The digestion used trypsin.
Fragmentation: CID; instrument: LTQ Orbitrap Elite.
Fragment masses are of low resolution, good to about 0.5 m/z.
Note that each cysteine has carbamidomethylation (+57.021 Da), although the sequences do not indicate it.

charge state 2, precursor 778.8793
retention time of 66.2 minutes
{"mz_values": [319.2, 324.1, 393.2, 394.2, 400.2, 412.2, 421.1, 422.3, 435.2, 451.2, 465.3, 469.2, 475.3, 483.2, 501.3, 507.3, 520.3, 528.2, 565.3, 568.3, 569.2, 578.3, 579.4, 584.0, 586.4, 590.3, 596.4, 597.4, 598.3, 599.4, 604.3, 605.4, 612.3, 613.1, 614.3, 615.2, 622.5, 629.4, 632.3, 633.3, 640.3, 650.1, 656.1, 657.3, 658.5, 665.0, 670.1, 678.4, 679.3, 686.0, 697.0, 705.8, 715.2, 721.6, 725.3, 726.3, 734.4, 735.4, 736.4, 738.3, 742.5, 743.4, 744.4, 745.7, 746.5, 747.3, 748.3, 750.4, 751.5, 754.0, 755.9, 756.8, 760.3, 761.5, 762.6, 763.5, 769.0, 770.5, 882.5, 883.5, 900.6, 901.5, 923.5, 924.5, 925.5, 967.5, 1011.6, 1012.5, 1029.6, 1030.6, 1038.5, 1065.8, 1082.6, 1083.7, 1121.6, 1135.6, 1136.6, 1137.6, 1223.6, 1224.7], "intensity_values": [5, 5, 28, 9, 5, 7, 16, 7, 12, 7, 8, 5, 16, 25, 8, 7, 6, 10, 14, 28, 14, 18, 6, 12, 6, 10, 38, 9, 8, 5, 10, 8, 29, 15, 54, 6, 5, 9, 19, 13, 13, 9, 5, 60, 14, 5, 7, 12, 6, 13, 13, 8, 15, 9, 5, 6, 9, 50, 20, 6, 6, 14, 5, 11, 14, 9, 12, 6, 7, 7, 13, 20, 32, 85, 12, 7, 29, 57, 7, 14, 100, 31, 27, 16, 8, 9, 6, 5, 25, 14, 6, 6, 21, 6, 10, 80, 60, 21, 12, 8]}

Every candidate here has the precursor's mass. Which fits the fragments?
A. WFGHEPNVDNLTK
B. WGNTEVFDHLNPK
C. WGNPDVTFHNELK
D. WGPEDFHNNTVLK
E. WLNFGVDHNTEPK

Result: A, WFGHEPNVDNLTK. Count the b and y ions that match: 17 for A, 3 for B, 7 for C, 5 for D and 7 for E.

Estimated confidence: firm, 99%
Interpreted peaks: 475.3 y4; 528.2 b4; 584.0 y10^2; 612.3 y11^2; 629.4 a5; 657.3 b5; 658.5 b5+i; 686.0 y12^2; 882.5 y8-H2O; 883.5 y8-NH3; 900.6 y8; 901.5 y8+i; 967.5 b8; 1011.6 y9-H2O; 1029.6 y9; 1030.6 y9+i; 1082.6 b9; 1083.7 b9+i; 1223.6 y11; 1224.7 y11+i